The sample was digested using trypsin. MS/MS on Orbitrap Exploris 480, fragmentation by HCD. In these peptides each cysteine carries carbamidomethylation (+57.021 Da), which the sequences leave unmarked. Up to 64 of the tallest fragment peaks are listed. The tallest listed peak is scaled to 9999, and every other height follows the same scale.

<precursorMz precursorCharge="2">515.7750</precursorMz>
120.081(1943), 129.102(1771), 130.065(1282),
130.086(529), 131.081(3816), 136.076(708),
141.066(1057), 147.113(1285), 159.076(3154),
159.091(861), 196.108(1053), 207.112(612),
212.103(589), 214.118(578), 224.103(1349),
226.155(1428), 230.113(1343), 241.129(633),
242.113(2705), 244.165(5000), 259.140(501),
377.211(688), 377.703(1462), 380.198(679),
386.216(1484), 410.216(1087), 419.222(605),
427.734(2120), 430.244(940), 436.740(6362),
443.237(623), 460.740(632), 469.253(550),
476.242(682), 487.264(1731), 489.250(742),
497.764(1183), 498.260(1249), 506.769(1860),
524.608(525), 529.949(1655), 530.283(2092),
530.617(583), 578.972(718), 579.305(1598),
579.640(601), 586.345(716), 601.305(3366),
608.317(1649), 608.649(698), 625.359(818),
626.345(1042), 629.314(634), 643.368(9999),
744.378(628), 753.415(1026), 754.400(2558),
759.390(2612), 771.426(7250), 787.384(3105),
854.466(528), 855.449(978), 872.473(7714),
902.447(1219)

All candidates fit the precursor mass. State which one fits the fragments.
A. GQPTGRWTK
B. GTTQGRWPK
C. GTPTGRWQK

The peptide is GTTQGRWPK (B).

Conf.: secure, 99%
Peak identities:
y1-H2O: 129.102
y1-NH3: 130.086
a2: 131.081
b2-H2O: 141.066
y1: 147.113
b2: 159.076
Imm-W: 159.091
internal TQ-H2O: 212.103
y2-H2O: 226.155
internal TQ: 230.113
b3-H2O: 242.113
y2: 244.165
y6-NH3²⁺: 377.703
y6²⁺: 386.216
y7-H2O²⁺: 427.734
y3: 430.244
y7²⁺: 436.740
internal TQGR: 443.237
y8²⁺: 487.264
precursor-H2O²⁺: 506.769
y4: 586.345
b6: 601.305
y5-NH3: 626.345
y5: 643.368
y6-NH3: 754.400
a7: 759.390
y6: 771.426
b7: 787.384
y7-H2O: 854.466
y7-NH3: 855.449
y7: 872.473